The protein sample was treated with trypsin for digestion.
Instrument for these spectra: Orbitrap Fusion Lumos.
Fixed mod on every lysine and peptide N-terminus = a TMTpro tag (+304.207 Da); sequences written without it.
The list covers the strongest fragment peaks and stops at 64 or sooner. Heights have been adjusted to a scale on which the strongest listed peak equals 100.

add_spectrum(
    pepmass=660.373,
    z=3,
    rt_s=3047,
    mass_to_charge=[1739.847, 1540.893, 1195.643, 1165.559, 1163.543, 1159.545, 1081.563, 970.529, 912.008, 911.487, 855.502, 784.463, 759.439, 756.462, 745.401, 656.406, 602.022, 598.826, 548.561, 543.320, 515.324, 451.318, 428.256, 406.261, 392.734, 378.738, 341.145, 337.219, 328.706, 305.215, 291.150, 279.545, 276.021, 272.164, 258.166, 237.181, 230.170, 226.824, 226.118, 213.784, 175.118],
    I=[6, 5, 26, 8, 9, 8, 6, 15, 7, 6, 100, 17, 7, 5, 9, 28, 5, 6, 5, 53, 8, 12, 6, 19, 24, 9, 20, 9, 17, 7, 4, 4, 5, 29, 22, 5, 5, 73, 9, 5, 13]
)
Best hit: THLQPQDPTLAQAVR - very strong, 99%
Calculated monoisotopic mass: 1978.0921 Da
Intensity explained: 64%
Labelled peaks: 175.12 is y(1), 855.50 is y(8), 428.26 is y(8)(2+), 970.53 is y(9), 1195.64 is y(11), 406.26 is b(1), 543.32 is b(2), 272.16 is b(2)(2+), 656.41 is b(3), 328.71 is b(3)(2+), 784.46 is b(4), 392.73 is b(4)(2+), 1081.56 is y(10)-NH3, 745.40 is b(11)-NH3(2+), 515.32 is a(2), 756.46 is a(4), 226.12 is internal-QP, 341.15 is internal-PQD, 305.22 is cleaved tag